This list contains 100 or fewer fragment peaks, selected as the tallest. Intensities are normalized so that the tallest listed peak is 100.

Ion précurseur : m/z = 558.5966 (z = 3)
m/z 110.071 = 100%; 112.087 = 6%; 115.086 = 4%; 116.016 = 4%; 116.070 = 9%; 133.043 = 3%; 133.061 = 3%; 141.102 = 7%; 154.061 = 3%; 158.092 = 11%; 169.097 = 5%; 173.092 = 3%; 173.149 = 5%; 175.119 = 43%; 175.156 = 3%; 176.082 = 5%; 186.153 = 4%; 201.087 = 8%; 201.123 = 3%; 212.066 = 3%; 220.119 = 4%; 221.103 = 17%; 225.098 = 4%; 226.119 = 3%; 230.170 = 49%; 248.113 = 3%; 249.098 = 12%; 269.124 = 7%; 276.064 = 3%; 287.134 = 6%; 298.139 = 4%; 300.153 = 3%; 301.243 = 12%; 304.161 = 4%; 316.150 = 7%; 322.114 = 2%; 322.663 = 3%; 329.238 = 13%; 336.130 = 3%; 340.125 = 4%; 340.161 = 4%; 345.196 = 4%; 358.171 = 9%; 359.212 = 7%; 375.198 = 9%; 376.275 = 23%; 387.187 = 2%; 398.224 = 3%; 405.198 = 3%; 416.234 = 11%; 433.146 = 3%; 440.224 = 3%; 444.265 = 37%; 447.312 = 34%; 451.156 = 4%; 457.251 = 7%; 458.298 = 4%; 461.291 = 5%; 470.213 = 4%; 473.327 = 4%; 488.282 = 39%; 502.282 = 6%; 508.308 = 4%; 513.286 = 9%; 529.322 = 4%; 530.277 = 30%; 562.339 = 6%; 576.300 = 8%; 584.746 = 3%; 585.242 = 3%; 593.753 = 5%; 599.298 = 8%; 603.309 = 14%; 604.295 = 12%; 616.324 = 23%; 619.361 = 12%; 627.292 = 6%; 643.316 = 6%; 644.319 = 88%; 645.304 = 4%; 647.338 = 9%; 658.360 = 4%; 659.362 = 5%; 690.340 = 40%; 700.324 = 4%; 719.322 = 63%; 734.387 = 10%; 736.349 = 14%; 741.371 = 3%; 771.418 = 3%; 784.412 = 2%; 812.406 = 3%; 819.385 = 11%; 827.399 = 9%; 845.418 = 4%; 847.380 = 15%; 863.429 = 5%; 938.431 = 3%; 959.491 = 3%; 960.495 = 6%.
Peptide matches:
1) [TMT6plex]-VDC[Carbamidomethyl]DQHSDIAQ[Deamidated]R (0.99)
Monoisotopic mass: 1672.7678 Da | Cleavages seen: 11 of 11 | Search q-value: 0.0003 | Protein match: Endoplasmic reticulum resident protein 44 (ERP44, Q9BS26) | Location: 90-101 | Protein's organism: Homo sapiens | Precursor neutral mass: 1672.768 Da
Annotated peaks: 175.119 [y1]; 304.161 [y2]; 375.198 [y3]; 488.282 [y4]; 603.309 [y5]; 690.340 [y6]; 827.399 [y7]; 329.238 [b1]; 444.265 [b2]; 604.295 [b3]; 719.322 [b4]; 847.380 [b5]; 593.753 [b8²⁺]; 158.092 [y1-NH3]; 287.134 [y2-NH3]; 358.171 [y3-NH3]; 405.198 [y7-H2O²⁺]; 938.431 [y8-NH3]; 584.746 [b8-H2O²⁺]; 585.242 [b8-NH3²⁺]; 301.243 [a1]; 576.300 [a3]; 819.385 [a5]; 173.092 [AQ[Deamidated]-CO internal]; 201.087 [AQ[Deamidated] internal]; 225.098 [HS internal]; 276.064 [DC[Carbamidomethyl] internal]; 298.139 [SDI-H2O internal]; 300.153 [DIA internal]; 316.150 [SDI internal]; 322.114 [HSD-H2O internal]; 340.125 [HSD internal]; 387.187 [SDIA internal]; 110.071 [imm. H]; 112.087 [imm. R-NH3]; 133.043 [imm. C(cam)]; 230.170 [whole tag]

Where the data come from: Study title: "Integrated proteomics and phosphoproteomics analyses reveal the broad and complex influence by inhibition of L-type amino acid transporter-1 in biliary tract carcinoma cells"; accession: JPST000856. Organism of origin: Homo sapiens. Conditions of this sample: strain: HuCCT1; material: biliary tract cancer cells; extract: whole proteome. Enzyme used for proteolysis: trypsin. Instrument: Q Exactive.